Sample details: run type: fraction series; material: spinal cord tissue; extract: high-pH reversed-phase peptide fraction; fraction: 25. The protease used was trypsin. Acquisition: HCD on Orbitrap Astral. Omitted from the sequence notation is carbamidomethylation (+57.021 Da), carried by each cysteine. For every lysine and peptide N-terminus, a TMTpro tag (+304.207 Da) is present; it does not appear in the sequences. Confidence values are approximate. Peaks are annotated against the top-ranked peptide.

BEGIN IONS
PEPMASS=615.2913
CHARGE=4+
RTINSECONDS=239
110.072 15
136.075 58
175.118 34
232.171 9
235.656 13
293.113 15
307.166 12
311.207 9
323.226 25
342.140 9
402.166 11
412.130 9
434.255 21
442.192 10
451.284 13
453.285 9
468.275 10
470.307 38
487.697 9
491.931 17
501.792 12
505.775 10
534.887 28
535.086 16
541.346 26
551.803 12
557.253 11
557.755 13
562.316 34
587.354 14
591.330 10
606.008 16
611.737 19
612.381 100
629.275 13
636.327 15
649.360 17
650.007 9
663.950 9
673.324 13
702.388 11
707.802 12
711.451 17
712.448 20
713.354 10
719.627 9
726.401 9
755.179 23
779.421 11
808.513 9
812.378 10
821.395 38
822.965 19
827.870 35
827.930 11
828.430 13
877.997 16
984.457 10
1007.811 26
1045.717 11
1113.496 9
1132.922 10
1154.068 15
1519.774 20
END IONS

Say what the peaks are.
Y immonium at 136.075; y1 at 175.118; y4++ at 235.656; b1 at 434.255; y4-NH3 at 453.285; y4 at 470.307; y10-NH3++ at 505.775; y5 at 541.346; b2 at 562.316; y6 at 612.381; y13++ at 673.324; y7 at 711.451; b5 at 821.395; b6 at 984.457; b7 at 1113.496

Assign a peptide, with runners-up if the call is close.
EQSGDYECSASNDVAAPVVR (secure, 99%)

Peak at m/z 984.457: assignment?
You are looking at b6 at m/z 984.457, which corresponds to the first 6 residues (EQSGDY), charge 1+.

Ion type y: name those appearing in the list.
y1, y4, y5, y6, y7 and y13.